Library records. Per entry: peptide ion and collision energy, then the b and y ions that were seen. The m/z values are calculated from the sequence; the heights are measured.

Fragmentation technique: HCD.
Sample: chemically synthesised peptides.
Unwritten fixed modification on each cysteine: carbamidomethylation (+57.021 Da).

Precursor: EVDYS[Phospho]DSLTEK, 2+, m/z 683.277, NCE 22
147.11 90 y1
229.12 260 b2
276.16 60 y2
344.15 110 b3
377.20 180 y3
507.21 50 b4
511.71 150 y8^2
569.22 180 y9^2
859.34 999 y7
1022.41 240 y8
1137.43 689 y9

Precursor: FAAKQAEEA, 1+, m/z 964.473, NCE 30
219.11 370 b2
290.15 280 b3
418.24 360 b4
419.18 40 y4
546.30 999 b5
547.24 110 y5
617.34 579 b6
675.33 440 y6
746.38 699 b7
817.41 40 y8
875.43 340 b8

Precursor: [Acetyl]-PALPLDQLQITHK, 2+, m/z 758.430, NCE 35
147.11 50 y1
211.11 999 b2
284.17 70 y2
324.19 100 b3
385.22 90 y3
421.24 10 b4
498.30 50 y4
548.31 20 y9^2
596.84 180 y10^2
626.36 50 y5
653.38 30 y11^2
739.45 50 y6
867.50 50 y7
982.53 120 y8
1018.56 20 b9
1095.62 50 y9
1192.67 529 y10

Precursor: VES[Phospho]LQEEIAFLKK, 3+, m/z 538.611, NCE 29
147.11 180 y1
229.12 350 b2
268.18 30 y4^2
275.21 210 y2
303.70 140 y5^2
360.24 90 y6^2
388.29 230 y3
396.12 80 b3
489.29 70 y8^2
535.36 430 y4
553.32 100 y9^2
606.40 999 y5
609.86 80 y10^2
637.26 120 b5
693.36 200 y11^2
719.48 450 y6
757.88 80 y12^2
766.30 130 b6
848.52 210 y7
895.34 150 b7
977.57 350 y8
1105.63 70 y9

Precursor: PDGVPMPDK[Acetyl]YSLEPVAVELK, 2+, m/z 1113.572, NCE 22
260.20 40 y2
270.11 30 b3
369.18 160 b4
389.24 30 y3
488.31 10 y4
559.34 30 y5
597.27 130 b6
755.47 90 y7
809.35 40 b8
815.44 80 y14^2
869.92 20 b16^2
884.51 30 y8
929.49 999 y16^2
979.46 30 b9
997.59 10 y9
1007.53 90 y18^2
1084.62 50 y10
1142.52 30 b10
1247.69 40 y11
1342.63 20 b12
1417.79 40 y12
1471.68 60 b13
1629.87 130 y14
1857.97 110 y16

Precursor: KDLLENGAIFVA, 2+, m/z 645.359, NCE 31
189.12 230 y2
244.13 20 b2
336.19 30 y3
357.21 30 b3
385.71 30 b7^2
421.22 60 b8^2
470.30 30 b4
477.77 20 b9^2
599.34 60 b5
713.38 40 b6
770.40 60 b7
841.44 509 b8
954.53 999 b9
1101.59 639 b10

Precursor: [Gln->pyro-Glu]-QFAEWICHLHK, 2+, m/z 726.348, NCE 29
147.11 999 y1
259.11 90 b2
284.17 360 y2
330.14 310 b3
397.26 160 y3
459.19 549 b4
497.26 440 y7^2
534.31 210 y4
561.78 210 y8^2
597.30 120 y9^2
645.27 450 b5
653.30 160 b10^2
694.35 889 y5
758.35 80 b6
807.43 629 y6
993.51 400 y7
1055.44 120 b8
1122.55 80 y8
1168.52 150 b9
1305.58 110 b10